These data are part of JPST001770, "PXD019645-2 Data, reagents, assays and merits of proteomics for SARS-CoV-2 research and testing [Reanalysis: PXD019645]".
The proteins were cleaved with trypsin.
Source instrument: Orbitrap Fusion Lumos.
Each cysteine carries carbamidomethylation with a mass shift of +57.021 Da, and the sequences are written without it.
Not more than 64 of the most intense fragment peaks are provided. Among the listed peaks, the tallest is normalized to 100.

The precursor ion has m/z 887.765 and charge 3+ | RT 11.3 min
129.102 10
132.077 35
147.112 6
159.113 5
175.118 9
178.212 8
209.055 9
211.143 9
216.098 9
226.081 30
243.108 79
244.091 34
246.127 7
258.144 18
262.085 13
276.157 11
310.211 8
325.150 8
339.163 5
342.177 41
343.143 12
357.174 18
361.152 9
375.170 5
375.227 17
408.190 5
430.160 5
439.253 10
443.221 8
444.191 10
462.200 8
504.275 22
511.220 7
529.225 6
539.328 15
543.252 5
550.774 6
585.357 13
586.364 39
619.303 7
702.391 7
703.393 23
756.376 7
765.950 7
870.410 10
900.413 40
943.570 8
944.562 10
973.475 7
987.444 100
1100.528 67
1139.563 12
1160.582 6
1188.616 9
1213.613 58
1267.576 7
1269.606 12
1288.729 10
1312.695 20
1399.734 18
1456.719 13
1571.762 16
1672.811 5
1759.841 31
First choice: NQVTCLSVSTDGSVLLSGSHDETVR
How sure: 0.99
Modified residues: only the fixed ones
Theoretical neutral mass: 2660.2712 Da
Intensity explained: 57%
Bonds covered: 15 of 24
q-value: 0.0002
Measured neutral mass: 2660.273 Da
Fragment annotation: 175.118 y1 | 226.081 b2-NH3 | 243.108 b2 | 258.144 internal-LSG | 262.085 internal-TC | 325.150 b3-NH3 | 342.177 b3 | 343.143 internal-VTC-H2O | 361.152 internal-VTC | 375.170 internal-TCL | 443.221 b4 | 462.200 internal-TCLS | 504.275 y4 | 550.774 y10^2 | 619.303 y5 | 900.413 y8 | 973.475 y19^2 | 987.444 y9 | 1100.528 y10 | 1213.613 y11 | 1312.695 y12 | 1571.762 y15 | 1672.811 y16 | 1759.841 y17